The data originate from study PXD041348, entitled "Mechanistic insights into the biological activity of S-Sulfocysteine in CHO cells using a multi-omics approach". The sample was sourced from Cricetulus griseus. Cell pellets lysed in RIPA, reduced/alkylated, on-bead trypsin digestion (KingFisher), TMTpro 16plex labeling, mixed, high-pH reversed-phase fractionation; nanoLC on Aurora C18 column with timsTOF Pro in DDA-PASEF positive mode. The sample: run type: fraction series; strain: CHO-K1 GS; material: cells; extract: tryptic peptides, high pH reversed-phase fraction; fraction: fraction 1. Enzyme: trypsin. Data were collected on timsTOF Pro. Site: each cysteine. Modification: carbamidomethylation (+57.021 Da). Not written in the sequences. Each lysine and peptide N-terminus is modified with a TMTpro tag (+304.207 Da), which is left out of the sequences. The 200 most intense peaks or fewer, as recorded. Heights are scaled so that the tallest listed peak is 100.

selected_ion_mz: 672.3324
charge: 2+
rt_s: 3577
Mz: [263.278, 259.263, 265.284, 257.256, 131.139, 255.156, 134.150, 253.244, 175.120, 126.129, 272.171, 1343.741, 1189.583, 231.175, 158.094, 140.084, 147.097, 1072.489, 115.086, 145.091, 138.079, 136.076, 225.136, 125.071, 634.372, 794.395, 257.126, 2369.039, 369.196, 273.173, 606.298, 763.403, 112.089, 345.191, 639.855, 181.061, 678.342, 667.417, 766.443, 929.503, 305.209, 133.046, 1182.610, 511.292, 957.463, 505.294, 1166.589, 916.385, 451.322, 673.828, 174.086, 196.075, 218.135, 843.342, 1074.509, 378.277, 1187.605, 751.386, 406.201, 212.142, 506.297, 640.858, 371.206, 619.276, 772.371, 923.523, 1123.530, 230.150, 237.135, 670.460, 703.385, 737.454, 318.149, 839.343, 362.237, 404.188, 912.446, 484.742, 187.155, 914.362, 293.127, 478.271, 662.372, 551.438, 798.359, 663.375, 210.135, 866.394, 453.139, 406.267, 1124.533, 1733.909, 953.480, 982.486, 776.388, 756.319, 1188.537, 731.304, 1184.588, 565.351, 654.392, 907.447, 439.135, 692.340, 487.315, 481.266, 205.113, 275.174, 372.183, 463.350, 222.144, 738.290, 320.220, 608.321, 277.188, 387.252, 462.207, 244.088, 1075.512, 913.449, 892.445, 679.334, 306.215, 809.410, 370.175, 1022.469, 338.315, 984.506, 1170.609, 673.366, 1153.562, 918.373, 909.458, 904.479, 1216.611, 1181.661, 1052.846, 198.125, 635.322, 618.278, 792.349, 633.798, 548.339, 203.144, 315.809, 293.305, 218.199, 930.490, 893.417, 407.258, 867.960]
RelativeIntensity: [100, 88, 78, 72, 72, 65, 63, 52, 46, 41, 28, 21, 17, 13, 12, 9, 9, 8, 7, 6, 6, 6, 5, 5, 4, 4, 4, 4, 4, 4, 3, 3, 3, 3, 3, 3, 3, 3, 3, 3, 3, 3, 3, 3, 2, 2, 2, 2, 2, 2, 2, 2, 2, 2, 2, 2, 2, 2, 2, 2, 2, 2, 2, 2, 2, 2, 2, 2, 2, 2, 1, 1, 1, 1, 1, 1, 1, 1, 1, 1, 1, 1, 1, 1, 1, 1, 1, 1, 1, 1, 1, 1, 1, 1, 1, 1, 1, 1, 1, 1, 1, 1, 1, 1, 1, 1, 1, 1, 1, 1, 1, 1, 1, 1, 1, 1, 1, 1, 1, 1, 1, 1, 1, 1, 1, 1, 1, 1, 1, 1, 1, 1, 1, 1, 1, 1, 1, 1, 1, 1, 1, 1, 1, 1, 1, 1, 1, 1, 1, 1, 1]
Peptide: TVECYDPR
Conf.: 90%
Other contenders: none
Modifications: only the fixed ones
Chemical formula: C51[13C]7H91N13[15N]2O19S
Precursor error: -0.7 ppm
Share of listed intensity explained: 29%
Bond coverage: 7 of 7
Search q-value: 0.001
Protein match: Influenza virus NS1A binding protein (Ivns1abp, G3H9S4)
Position in protein: 384-391
Species: Cricetulus griseus
Neutral mass: 1342.650 Da
Marked peaks:
126.13 reporter ion
131.14 reporter ion
134.15 reporter ion
136.08 imm(Y)
158.09 y(1)-NH3
175.12 y(1)
272.17 y(2)
273.17 y(2) iso1
370.18 y(3)-NH3
406.27 b(1)
487.32 b(2)-H2O
634.37 b(3)
776.39 b(4)-H2O
794.40 b(4)
839.34 y(6)
957.46 b(5)
1072.49 b(6)